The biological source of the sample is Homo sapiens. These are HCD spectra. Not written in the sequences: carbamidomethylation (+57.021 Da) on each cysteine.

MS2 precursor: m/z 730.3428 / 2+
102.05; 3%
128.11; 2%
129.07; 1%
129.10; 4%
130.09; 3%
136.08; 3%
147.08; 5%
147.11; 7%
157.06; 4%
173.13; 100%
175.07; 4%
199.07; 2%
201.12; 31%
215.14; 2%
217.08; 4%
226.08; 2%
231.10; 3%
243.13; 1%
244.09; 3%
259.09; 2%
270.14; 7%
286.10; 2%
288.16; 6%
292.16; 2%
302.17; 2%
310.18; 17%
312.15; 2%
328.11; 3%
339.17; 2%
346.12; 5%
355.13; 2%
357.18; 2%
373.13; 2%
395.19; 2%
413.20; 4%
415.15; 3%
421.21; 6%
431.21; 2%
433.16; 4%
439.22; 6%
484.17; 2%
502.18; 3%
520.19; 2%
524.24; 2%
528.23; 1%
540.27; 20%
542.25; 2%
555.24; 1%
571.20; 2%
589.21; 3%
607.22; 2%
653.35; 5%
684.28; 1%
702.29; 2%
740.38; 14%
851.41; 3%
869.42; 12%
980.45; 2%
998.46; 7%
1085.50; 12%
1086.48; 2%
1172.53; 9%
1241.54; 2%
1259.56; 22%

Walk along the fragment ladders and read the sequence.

For the precursor at m/z 730.3428 in charge state 2+, the neutral mass is 1458.671 Da.

y ladder, starting at 19.018 for water plus a proton, read from the C-terminus:
y1 147.11: +128.09 = K
y2 310.18: +163.07 = Y
y3 439.22: +129.04 = E
y4 540.27: +101.05 = T
y5 653.35: +113.08 = L/I
y6 740.38: +87.03 = S
y7 869.42: +129.04 = E
y8 998.46: +129.04 = E
y9 1085.50: +87.04 = S
y10 1172.53: +87.03 = S
y11 1259.56: +87.03 = S
Last y -> MH+ (whole peptide): 200.12 = a gap, perhaps L/I + S, or T + V

Series: b; read from: N-terminus; start: a proton (1.007):
b2 201.12: +200.11 = a gap, perhaps L/I + S, or T + V
b3 288.16: +87.04 = S

Sequence with mass gaps: [200.11]SSSEESLTEYK. Leu and Ile weigh the same, so both are written L.

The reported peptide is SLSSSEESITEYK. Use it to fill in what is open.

200.11 Da is SL, whose residues add up to 200.116.
Its calculated mass is 1458.673 Da, and the precursor gives 1458.671.

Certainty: secure
Ions assigned: 102.05 [immonium E]; 129.10 [y1-H2O]; 130.09 [y1-NH3]; 136.08 [immonium Y]; 147.08 [int. SS-CO]; 147.11 [y1]; 157.06 [int. SS-H2O]; 173.13 [a2]; 175.07 [int. SS]; 199.07 [int. SE-H2O]; 201.12 [b2]; 215.14 [int. IT]; 217.08 [int. SE]; 231.10 [int. TE]; 259.09 [int. EE]; 270.14 [b3-H2O]; 288.16 [b3]; 292.16 [y2-H2O]; 302.17 [int. SIT]; 310.18 [y2]; 328.11 [int. SEE-H2O]; 346.12 [int. SEE]; 357.18 [b4-H2O]; 421.21 [y3-H2O]; 431.21 [int. ESIT]; 433.16 [int. SSEE]; 439.22 [y3]; 540.27 [y4]; 653.35 [y5]; 702.29 [b7-H2O]; 740.38 [y6]; 851.41 [y7-H2O]; 869.42 [y7]; 998.46 [y8]; 1085.50 [y9]; 1172.53 [y10]; 1259.56 [y11]